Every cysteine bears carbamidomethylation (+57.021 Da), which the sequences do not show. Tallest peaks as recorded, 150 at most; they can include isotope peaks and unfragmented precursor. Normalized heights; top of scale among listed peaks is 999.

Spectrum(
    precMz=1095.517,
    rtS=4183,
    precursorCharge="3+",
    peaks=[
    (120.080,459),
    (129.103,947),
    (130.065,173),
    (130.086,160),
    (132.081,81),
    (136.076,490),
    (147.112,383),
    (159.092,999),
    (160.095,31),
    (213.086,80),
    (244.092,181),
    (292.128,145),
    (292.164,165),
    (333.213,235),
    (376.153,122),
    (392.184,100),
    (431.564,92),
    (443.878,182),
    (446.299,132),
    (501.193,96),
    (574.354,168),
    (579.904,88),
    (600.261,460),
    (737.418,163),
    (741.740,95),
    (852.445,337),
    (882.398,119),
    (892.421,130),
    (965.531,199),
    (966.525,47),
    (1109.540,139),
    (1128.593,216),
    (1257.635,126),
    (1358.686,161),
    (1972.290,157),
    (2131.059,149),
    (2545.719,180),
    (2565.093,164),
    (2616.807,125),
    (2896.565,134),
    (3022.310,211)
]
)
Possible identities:
* KYPDSSNVFAANETSWETEYLDYQLSVK 90%
Formula: C148H214N34O51 | Calculated mass: 3283.5197 Da | Share of listed intensity explained: 77% | Cleavages seen: 11 of 27 | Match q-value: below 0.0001 | Protein: Gamma-glutamyl phosphate reductase (proA, A0A0B7GY54) | Precursor neutral mass: 3283.529 Da
Assignments:
imm. F: 120.080
y1-H2O: 129.103
y1-NH3: 130.086
imm. Y: 136.076
y1: 147.112
imm. W: 159.092
imm. W isotope: 160.095
int(PD): 213.086
int(NE): 244.092
int(YQ): 292.128
b2: 292.164
y3: 333.213
int(YPD): 376.153
int(YLD): 392.184
y4: 446.299
int(PDSSN): 501.193
y5: 574.354
int(PDSSNV): 600.261
y6: 737.418
y7: 852.445
y8: 965.531
y9: 1128.593
y10: 1257.635
y11: 1358.686
b26-NH3: 3022.310

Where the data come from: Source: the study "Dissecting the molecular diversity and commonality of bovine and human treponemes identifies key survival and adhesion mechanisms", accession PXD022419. Experimental condition: material: cell pellet. Digestion protease: trypsin. The spectra were recorded on Q Exactive.